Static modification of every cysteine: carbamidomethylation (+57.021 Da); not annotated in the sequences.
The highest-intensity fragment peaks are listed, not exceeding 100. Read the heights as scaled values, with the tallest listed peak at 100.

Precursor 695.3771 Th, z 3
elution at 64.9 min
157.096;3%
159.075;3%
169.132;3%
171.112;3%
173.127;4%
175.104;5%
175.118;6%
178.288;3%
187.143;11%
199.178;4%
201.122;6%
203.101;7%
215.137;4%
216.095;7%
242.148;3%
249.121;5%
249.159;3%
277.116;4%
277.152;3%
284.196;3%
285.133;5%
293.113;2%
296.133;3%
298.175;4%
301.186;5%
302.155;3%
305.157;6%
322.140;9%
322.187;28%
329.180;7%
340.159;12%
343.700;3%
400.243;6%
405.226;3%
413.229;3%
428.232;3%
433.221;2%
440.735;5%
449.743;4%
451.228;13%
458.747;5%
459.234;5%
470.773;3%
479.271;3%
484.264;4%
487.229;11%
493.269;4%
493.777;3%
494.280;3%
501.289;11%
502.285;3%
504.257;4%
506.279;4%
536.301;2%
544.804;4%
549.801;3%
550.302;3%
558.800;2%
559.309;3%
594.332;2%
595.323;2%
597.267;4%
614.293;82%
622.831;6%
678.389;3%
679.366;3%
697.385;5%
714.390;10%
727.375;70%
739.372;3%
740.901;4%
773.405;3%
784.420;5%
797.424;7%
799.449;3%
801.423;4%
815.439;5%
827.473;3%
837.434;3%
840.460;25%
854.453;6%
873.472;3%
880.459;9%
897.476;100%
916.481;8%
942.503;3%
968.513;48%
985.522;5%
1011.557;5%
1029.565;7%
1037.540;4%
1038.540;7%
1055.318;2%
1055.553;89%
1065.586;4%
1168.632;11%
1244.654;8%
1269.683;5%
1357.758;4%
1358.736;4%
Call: TTHFKVTTISAGLIYEFR [0.99]
Modifications: none
Chemical formula: C97H150N24O27
Theoretical neutral mass: 2083.1102 Da
Protein's organism: Mus musculus
Measured neutral mass: 2083.109 Da
Order taken from the database: K5-V6
Marked peaks: 175.118 is y1 | 322.187 is y2 | 451.228 is y3 | 614.293 is y4 | 727.375 is y5 | 840.460 is y6 | 897.476 is y7 | 968.513 is y8 | 1055.553 is y9 | 1168.632 is y10 | 1269.683 is y11 | 799.449 is y14²⁺ | 203.101 is b2 | 340.159 is b3 | 487.229 is b4 | 714.390 is b6 | 815.439 is b7 | 916.481 is b8 | 458.747 is b8²⁺ | 1029.565 is b9 | 558.800 is b10²⁺ | 594.332 is b11²⁺ | 1244.654 is b12 | 622.831 is b12²⁺ | 1357.758 is b13 | 679.366 is b13²⁺ | 305.157 is y2-NH3 | 433.221 is y3-H2O | 597.267 is y4-NH3 | 880.459 is y7-NH3 | 440.735 is y7-NH3²⁺ | 1037.540 is y9-H2O | 1038.540 is y9-NH3 | 797.424 is b7-H2O | 449.743 is b8-H2O²⁺ | 1011.557 is b9-H2O | 506.279 is b9-H2O²⁺ | 549.801 is b10-H2O²⁺ | 550.302 is b10-NH3²⁺ | 873.472 is b16-NH3²⁺ | 175.104 is a2 | 459.234 is a4 | 159.075 is internal-SA | 171.112 is internal-GL | 173.127 is internal-VT-CO | 187.143 is internal-TI-CO | 201.122 is internal-VT | 215.137 is internal-TI | 216.095 is internal-SAG | 242.148 is internal-AGL | 249.121 is internal-EF-CO | 249.159 is internal-IY-CO | 277.116 is internal-EF | 277.152 is internal-IY | 284.196 is internal-GLI | 285.133 is internal-HF | 293.113 is internal-YE | 329.180 is internal-ISAG | 413.229 is internal-HFK

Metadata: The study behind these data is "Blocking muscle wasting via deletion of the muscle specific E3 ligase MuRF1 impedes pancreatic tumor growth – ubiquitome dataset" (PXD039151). Sample organism: Mus musculus. Tibialis anterior muscles pooled per group (3-6 mice), proteins extracted and trypsin digested, diGly (K-ε-GG) peptides enriched with the PTMScan Ubiquitin Remnant Motif kit, LC-MS/MS on Orbitrap Fusion Lumos. Sample details: material: tibialis anterior muscle (pooled); extract: diGly (K-ε-GG) ubiquitin remnant peptide enrichment. Protein cleavage by trypsin. The instrument was Orbitrap Fusion Lumos, and the fragmentation method was HCD.